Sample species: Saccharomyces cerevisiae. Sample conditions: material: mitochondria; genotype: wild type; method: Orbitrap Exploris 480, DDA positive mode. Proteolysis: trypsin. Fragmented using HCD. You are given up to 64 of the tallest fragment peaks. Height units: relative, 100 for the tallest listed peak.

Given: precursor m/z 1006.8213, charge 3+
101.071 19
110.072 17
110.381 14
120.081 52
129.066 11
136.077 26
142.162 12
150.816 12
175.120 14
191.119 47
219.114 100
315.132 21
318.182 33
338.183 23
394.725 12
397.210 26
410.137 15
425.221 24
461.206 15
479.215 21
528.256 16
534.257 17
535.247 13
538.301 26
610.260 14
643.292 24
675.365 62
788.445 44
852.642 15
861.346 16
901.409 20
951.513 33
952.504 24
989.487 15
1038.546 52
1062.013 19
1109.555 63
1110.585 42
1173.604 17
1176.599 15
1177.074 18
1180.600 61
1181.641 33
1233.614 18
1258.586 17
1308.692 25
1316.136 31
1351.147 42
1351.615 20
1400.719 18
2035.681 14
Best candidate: FAVANYTEHSLGSGSSTQ[Deamidated]AASYIHLSYR
Certainty: 0.60
Other candidates: none
Assignments: 175.120 (y(1)); 338.183 (y(2)); 425.221 (y(3)); 538.301 (y(4)); 675.365 (y(5)); 788.445 (y(6)); 394.725 (y(6)++); 951.513 (y(7)); 1038.546 (y(8)); 1109.555 (y(9)); 1180.600 (y(10)); 1062.013 (y(20)++); 1177.074 (y(22)++); 1258.586 (y(23)++); 1351.147 (y(25)++); 219.114 (b(2)); 318.182 (b(3)); 1233.614 (b(11)); 191.119 (a(2)); 110.072 (immonium H); 120.081 (immonium F); 136.077 (immonium Y)